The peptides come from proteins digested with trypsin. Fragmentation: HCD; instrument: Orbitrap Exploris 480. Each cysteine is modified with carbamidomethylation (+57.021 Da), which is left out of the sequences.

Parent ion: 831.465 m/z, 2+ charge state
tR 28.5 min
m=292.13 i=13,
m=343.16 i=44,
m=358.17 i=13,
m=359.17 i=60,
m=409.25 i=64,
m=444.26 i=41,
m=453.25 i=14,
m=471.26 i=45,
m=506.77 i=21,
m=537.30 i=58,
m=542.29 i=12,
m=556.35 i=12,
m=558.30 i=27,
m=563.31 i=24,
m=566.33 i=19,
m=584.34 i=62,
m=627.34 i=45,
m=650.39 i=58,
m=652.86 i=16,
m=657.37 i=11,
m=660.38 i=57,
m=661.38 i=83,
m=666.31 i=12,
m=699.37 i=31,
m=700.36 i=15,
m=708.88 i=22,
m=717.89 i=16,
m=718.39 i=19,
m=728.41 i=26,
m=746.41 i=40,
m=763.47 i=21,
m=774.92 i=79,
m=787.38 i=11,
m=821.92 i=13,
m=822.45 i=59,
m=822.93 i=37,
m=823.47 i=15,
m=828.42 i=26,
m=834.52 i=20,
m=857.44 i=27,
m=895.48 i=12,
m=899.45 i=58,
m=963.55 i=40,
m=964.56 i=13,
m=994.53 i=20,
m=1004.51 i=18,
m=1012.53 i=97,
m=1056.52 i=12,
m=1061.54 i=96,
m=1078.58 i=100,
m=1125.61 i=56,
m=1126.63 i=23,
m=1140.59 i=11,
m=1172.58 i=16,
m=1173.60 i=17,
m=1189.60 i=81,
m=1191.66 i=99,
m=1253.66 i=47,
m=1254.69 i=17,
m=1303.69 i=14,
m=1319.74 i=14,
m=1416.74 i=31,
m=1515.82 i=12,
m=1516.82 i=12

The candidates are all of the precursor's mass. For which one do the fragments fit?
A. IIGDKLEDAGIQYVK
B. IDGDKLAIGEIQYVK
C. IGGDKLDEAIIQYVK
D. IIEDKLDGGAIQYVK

C fits best. b and y ions with a match: 14 for A, 13 for B, 28 for C and 16 for D.

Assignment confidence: good
Peaks accounted for:
409.25	y3
537.30	y4
650.39	y5
763.47	y6
834.52	y7
963.55	y8
1078.58	y9
1191.66	y10
1319.74	y11
660.38	y11 2+
717.89	y12 2+
746.41	y13 2+
774.92	y14 2+
343.16	b4
471.26	b5
584.34	b6
699.37	b7
828.42	b8
899.45	b9
1012.53	b10
506.77	b10 2+
1125.61	b11
563.31	b11 2+
1253.66	b12
627.34	b12 2+
1416.74	b13
708.88	b13 2+
1515.82	b14
1061.54	y9-NH3
453.25	b5-H2O
566.33	b6-H2O
994.53	b10-H2O
700.36	b13-NH3 2+
556.35	a6
822.45	p-H2O 2+
822.93	p-NH3 2+
292.13	int(QY)
358.17	int(GGDK)
718.39	y12 2+ iso1
1516.82	b14 iso1